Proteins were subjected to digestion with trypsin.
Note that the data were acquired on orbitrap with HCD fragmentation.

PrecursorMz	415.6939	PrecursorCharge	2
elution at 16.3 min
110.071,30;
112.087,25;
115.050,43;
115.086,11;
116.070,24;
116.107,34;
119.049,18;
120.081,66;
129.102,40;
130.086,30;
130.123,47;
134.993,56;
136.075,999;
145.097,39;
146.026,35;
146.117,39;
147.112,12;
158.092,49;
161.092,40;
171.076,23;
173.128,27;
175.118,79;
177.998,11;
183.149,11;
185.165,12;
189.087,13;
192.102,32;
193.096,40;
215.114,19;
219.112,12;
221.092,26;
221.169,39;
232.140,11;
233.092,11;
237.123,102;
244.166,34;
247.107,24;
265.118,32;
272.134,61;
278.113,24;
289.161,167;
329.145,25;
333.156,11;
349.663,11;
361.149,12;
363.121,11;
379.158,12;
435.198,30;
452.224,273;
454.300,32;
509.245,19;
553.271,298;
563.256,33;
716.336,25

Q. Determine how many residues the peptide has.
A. Its length is 8 residues.

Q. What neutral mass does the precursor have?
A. It comes to 829.373 Da, via (m/z − 1.00728) × 2.

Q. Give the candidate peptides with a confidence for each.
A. GGYTYGGR (confidence 0.99)

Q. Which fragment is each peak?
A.
- 136.075: Y immonium
- 553.271: y5
- 452.224: y4
- 289.161: y3
- 237.123: int. YT-CO
- 175.118: y1
- 272.134: y3-NH3
- 158.092: y1-NH3
- 115.050: b2
- 193.096: int. GY-CO
- 265.118: int. YT
- 435.198: y4-NH3
- 221.092: int. GY
- 716.336: y6
- 112.087: R-NH3 immonium
- 247.107: int. YT-H2O
- 278.113: b3
- 215.114: y2-NH3
- 379.158: b4
- 361.149: b4-H2O
- 349.663: y6-H2O++
- 232.140: y2

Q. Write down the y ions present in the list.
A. y1, y2, y3, y4, y5 and y6.